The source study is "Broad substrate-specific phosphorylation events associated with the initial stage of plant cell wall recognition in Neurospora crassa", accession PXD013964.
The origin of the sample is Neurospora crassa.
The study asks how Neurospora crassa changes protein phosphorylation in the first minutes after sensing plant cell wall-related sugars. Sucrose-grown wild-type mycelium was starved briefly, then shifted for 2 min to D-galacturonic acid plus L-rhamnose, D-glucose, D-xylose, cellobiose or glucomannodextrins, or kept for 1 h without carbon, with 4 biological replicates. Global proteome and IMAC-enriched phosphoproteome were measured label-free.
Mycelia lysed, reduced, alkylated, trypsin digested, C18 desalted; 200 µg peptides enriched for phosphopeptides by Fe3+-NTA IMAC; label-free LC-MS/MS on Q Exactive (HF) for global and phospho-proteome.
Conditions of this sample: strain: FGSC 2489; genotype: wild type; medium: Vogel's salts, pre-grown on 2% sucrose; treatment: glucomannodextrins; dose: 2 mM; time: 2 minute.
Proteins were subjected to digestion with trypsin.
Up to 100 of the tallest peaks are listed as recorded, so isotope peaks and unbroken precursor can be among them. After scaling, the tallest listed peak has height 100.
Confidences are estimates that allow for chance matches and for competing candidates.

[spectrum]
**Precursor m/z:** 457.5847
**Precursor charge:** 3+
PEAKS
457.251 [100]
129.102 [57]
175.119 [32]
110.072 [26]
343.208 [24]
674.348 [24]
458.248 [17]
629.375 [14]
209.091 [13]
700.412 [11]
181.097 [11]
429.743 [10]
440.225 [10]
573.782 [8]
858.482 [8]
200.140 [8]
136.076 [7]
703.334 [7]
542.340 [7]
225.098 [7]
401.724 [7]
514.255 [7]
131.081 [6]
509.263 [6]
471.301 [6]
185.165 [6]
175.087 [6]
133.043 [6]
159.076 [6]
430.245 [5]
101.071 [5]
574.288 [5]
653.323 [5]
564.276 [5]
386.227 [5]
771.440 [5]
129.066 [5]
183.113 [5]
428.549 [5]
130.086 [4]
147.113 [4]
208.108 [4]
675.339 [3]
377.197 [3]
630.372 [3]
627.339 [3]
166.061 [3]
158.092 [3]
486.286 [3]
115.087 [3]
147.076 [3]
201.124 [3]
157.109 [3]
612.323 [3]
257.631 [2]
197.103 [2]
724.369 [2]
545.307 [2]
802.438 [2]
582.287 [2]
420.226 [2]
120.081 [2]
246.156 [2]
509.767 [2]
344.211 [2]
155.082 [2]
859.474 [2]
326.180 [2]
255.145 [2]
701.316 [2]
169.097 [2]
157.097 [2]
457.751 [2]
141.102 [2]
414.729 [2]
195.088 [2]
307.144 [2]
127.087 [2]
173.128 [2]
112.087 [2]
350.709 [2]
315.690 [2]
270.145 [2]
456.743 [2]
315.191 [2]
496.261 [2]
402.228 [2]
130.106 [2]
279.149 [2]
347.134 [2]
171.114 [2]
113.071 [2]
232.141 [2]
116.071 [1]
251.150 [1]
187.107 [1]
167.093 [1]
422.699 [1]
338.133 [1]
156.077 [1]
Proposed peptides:
- QPSSLSAASAKPAR, very strong
PTMs: none; Formula: C57H99N19O20; Share of listed intensity explained: 28%
Labelled peaks: 101.071 a1+, 112.087 imm. R-NH3, 157.109 y1-H2O+, 158.092 y1-NH3+, 175.119 y1+, 208.108 b2-H2O+, 209.091 b2-NH3+, 246.156 y2+, 315.191 y6++, 326.180 y3-NH3+, 343.208 y3+, 344.211 y3+ isotope, 350.709 y7++, 386.227 y8++, 429.743 y9++, 430.245 y9++ isotope, 471.301 y4+, 486.286 y10++, 542.340 y5+, 582.287 b6-H2O+, 629.375 y6+, 653.323 b7-H2O+, 700.412 y7+, 724.369 b8-H2O+, 771.440 y8+, 858.482 y9+